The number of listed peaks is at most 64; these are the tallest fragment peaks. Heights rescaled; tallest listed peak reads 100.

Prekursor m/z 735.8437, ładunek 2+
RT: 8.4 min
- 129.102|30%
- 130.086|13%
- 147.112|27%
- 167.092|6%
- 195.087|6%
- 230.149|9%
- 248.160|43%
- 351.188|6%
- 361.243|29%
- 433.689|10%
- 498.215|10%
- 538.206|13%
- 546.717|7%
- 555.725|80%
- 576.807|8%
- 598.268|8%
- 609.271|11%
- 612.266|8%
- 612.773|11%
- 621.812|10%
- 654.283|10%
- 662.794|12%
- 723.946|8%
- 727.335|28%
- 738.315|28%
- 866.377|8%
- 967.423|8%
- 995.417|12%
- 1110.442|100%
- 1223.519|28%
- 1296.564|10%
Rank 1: GHREEEQEDLTK, probability 99%
Modifications: none
Chemical formula: C59H95N19O25
Precursor error: -1.2 ppm
Matched intensity: 91%
Cleavages seen: 9 of 11
Source protein: SWI/SNF complex subunit SMARCC2 (SMARCC2, Q8TAQ2)
Neutral mass: 1469.673 Da
Order not shown by the fragments: G1-H2
Fragment assignments:
ion	m/z
y1-18	129.102
y1-17	130.086
y1	147.112
a2	167.092
b2	195.087
y2-18	230.149
y2	248.160
b3	351.188
y3	361.243
b7(2+)	433.689
b8(2+)	498.215
b9-18(2+)	546.717
b9(2+)	555.725
b5	609.271
b10(2+)	612.266
b10(2+) iso1	612.773
b11-17(2+)	654.283
b11(2+)	662.794
precursor-17(2+)	727.335
b6	738.315
b7	866.377
a8	967.423
b8	995.417
b9	1110.442
b10	1223.519

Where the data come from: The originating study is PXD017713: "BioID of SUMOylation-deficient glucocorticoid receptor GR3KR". The biological material was derived from Homo sapiens. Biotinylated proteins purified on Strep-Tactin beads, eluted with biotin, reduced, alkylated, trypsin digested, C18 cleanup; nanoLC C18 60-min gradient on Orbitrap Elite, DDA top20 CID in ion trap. Recorded for this sample: strain: Flp-In 293 T-REx; material: cells; genotype: BirA*-GR3KR SUMOylation-deficient glucocorticoid receptor (K277,293,703R), tetracycline-inducible; treatment: dexamethasone; time: 6 h; extract: Strep-Tactin biotin pull-down. Proteins were subjected to digestion with trypsin. Run on LTQ Orbitrap Elite, fragmented with HCD.